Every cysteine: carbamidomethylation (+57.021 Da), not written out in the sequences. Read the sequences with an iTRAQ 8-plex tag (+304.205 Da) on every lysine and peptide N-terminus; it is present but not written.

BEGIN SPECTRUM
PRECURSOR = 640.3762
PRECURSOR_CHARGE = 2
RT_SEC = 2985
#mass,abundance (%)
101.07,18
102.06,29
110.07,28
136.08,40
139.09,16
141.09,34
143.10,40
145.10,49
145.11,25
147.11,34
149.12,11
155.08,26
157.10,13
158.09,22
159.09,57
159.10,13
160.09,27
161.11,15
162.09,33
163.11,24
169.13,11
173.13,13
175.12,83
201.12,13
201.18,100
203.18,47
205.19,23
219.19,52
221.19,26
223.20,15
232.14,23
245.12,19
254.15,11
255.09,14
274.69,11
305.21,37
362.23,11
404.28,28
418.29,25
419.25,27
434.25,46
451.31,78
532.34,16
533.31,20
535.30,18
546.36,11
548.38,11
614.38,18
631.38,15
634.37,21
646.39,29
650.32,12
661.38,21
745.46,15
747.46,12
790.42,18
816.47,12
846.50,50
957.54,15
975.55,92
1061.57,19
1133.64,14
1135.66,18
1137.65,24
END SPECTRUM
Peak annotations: 175.12 (y1+), 533.31 (y5+), 646.39 (y6+), 745.46 (y7+), 846.50 (y8+), 434.25 (b1+), 535.30 (b2+), 634.37 (b3+), 747.46 (b4+), 158.09 (y1-NH3+), 245.12 (y2-NH3+), 816.47 (b5-H2O+), 631.38 (precursor-H2O++), 102.06 (immonium E)
Likeliest peptide: ETVLSALSR - very high, 99%
Chemical formula: C48[13C]7H98N15[15N]O18; Calculated monoisotopic mass: 1278.7450 Da; Precursor mass error: -5.6 ppm; Bond coverage: 5 of 8; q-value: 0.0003; Species: Homo sapiens; Neutral mass: 1278.738 Da

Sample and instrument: The sample originates from Homo sapiens. Sample conditions: material: uterosacral ligament connective tissue. Digested with trypsin. Data acquired on Q Exactive.